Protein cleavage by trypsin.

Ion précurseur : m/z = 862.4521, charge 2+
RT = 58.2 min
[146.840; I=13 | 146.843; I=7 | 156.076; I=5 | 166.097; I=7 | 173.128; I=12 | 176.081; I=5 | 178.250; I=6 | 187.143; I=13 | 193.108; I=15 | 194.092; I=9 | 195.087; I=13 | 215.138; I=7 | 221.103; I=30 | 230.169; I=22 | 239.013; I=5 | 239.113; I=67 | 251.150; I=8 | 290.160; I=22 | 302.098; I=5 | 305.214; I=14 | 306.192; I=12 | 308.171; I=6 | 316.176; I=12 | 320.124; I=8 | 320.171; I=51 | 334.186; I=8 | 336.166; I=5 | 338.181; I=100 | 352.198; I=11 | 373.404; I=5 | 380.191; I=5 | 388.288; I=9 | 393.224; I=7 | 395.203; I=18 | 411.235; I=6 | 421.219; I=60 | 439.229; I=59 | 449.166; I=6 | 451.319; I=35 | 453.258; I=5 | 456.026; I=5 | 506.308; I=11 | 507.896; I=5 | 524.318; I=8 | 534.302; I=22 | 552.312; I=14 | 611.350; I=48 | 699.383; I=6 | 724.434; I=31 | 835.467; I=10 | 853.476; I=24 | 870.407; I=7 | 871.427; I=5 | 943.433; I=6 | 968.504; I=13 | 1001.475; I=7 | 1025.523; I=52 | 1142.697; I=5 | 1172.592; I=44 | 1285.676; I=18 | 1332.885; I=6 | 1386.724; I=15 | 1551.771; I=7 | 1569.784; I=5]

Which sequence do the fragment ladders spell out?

Converting the precursor at m/z 862.4521 (2+) to neutral mass gives 1722.890 Da.

From the C-terminus, the y series, with water plus one proton (19.018) as its origin:
y1 451.319: +432.301 = K(+304.21)
y2 611.350: +160.031 = C(+57.02)
y3 724.434: +113.084 = L/I
y4 853.476: +129.042 = E
y5 968.504: +115.028 = D
y6 1025.523: +57.019 = G
y7 1172.592: +147.069 = F
y8 1285.676: +113.084 = L/I
y9 1386.724: +101.048 = T
Spacing between the final y ion and MH+: 337.17 = residues left unassigned

b ladder as read from the N-terminus, with a proton (1.007) as the base:
b ion 338.181: +337.174 = residues left unassigned
b ion 439.229: +101.048 = T
b ion 552.312: +113.083 = L/I
b ion 699.383: +147.071 = F
b ion 871.427: +172.044 = tentatively D + G, order unknown

Result: {337.174}TLFGDELC(cam)K(tmtpro), incomplete where a mass is shown. Each L may be isoleucine.

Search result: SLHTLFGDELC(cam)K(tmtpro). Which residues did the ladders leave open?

Gap 337.174 -> SLH (337.175)
Whole peptide: calculated 1722.894 Da, measured 1722.890.

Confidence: 0.99
Ions assigned:
* 173.128 = a2+
* 187.143 = internal TL-CO
* 215.138 = internal TL
* 221.103 = internal HT-H2O
* 239.113 = internal HT
* 251.150 = internal LH
* 302.098 = internal GDE
* 305.214 = whole tag
* 320.124 = internal FGD
* 320.171 = b3-H2O+
* 334.186 = internal LHT-H2O
* 338.181 = b3+
* 352.198 = internal LHT
* 411.235 = a4+
* 421.219 = b4-H2O+
* 439.229 = b4+
* 449.166 = internal FGDE
* 451.319 = y1+
* 524.318 = a5+
* 534.302 = b5-H2O+
* 552.312 = b5+
* 611.350 = y2+
* 699.383 = b6+
* 724.434 = y3+
* 835.467 = y4-H2O+
* 853.476 = y4+
* 871.427 = b8+
* 968.504 = y5+
* 1025.523 = y6+
* 1172.592 = y7+
* 1285.676 = y8+
* 1386.724 = y9+